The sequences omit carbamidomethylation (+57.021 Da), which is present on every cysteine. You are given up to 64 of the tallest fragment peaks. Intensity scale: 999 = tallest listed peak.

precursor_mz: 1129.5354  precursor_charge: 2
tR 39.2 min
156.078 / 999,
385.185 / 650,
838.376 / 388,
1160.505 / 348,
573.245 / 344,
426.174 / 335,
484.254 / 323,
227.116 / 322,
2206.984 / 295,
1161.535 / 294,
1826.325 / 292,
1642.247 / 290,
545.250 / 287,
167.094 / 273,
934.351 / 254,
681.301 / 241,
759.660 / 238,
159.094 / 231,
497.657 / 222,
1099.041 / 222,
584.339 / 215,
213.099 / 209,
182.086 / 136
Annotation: nothing assigned
Rank 1: unknown
Neutral mass: 2257.056 Da

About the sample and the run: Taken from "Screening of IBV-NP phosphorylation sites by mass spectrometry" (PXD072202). Species in the dataset: Influenza B virus and Influenza B virus (B/Yamanashi/61/2008). The digestion used trypsin. The instrument used was Q Exactive.